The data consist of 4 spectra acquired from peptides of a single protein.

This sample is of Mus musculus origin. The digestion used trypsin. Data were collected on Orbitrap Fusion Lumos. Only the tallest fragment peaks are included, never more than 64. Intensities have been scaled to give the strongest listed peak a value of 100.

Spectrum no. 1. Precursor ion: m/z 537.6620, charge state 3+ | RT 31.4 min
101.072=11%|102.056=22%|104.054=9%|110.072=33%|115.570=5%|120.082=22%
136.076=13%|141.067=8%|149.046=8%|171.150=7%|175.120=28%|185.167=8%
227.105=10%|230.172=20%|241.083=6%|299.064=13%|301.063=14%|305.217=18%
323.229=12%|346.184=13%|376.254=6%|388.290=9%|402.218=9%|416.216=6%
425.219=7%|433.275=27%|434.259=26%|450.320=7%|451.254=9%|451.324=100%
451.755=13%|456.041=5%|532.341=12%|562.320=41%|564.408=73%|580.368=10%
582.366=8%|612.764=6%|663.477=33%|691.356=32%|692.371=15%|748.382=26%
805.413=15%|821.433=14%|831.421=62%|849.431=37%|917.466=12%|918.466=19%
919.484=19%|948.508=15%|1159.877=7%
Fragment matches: 451.32: y(1) +K[TMTpro], 564.41: y(2) +L, 663.48: y(3) +V, 434.26: b(1) +[TMTpro]-E, 562.32: b(2) +Q, 691.36: b(3) +E, 748.38: b(4) +G, 849.43: b(5) +T, 948.51: b(6) +V, 831.42: b(5)-H2O, 821.43: a(5), 101.07: imm. Q, 102.06: imm. E, 305.22: whole tag
Putative peptide: [TMTpro]-EQEGTVVLK[TMTpro] [very strong, 99%]

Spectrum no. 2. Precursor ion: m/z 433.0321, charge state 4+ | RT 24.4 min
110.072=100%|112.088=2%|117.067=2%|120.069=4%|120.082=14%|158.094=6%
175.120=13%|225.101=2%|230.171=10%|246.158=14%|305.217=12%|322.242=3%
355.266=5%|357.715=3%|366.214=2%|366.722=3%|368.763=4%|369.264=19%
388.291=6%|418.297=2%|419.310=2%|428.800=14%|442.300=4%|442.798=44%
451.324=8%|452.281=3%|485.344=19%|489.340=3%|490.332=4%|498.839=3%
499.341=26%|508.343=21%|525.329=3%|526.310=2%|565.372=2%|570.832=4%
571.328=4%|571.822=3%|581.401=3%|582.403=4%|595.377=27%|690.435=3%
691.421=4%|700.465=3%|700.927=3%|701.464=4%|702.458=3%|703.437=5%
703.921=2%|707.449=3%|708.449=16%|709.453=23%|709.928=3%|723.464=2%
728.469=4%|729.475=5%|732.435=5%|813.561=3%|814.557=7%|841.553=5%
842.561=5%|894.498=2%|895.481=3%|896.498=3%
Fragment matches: 451.32: y(1) +K[TMTpro], 508.34: y(2) +G, 595.38: y(3) +S, 732.44: y(4) +H, 366.72: y(4)++, 369.26: b(1)++ +[TMTpro]-K[TMTpro], 442.80: b(2)++ +F, 499.34: b(3)++ +L, 357.72: y(4)-H2O++, 490.33: b(3)-H2O++, 225.10: int. HS, 110.07: imm. H, 120.08: imm. F, 305.22: whole tag
Putative peptide: [TMTpro]-K[TMTpro]FLHSGK[TMTpro] [very strong, 99%]

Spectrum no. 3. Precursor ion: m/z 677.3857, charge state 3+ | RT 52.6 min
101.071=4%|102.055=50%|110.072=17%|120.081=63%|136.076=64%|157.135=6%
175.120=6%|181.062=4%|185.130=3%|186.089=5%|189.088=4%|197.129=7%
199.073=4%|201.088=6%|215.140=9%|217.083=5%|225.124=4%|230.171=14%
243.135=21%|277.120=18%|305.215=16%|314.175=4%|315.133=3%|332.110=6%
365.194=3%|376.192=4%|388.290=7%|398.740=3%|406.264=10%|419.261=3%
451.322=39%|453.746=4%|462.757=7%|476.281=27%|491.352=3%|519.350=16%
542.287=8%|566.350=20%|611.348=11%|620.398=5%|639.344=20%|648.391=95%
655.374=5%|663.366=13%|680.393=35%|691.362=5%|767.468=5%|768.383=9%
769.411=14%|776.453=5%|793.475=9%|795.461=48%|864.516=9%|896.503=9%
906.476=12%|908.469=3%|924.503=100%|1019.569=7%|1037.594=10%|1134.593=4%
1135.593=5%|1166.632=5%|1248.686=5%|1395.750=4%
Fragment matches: 451.32: y(1) +K[TMTpro], 566.35: y(2) +D, 680.39: y(3) +N, 793.48: y(4) +L, 864.52: y(5) +A, 406.26: b(1) +[TMTpro]-T, 519.35: b(2) +L, 648.39: b(3) +E, 795.46: b(4) +F, 924.50: b(5) +E, 1037.59: b(6) +L, 1166.63: b(7) +E, 663.37: y(3)-NH3, 776.45: y(4)-NH3, 1019.57: b(6)-H2O, 491.35: a(2), 620.40: a(3), 767.47: a(4), 896.50: a(5), 157.14: int. AL-CO, 185.13: int. AL, 201.09: int. EA, 215.14: int. LE-CO, 225.12: int. LE-H2O, 243.14: int. LE, 277.12: int. EF, 314.18: int. LEA, 102.06: imm. E, 120.08: imm. F, 305.22: whole tag
Putative peptide: [TMTpro]-TLEFELEALNDK[TMTpro] [very strong, 99%]

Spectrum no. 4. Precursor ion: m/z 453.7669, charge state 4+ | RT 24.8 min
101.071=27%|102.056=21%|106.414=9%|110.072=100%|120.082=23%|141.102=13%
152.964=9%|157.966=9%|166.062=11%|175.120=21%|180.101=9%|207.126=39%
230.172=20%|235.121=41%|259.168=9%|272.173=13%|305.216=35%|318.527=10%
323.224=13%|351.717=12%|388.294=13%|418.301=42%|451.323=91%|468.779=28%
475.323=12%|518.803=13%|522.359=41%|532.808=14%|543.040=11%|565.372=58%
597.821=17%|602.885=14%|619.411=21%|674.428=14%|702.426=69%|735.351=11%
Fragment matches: 451.32: y(1) +K[TMTpro], 522.36: y(2) +A, 619.41: y(3) +P, 418.30: b(1) +[TMTpro]-L, 565.37: b(2) +F, 702.43: b(3) +H, 351.72: b(3)++, 468.78: b(5)++ +PH, 532.81: b(6)++ +Q, 674.43: a(3), 207.13: int. HP-CO, 235.12: int. HP, 101.07: imm. Q, 102.06: imm. E, 110.07: imm. H, 120.08: imm. F, 305.22: whole tag
Putative peptide: [TMTpro]-LFHPHQEPAK[TMTpro] [very strong, 99%]

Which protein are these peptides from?
Intersectin-1 (Itsn1, Q9Z0R4).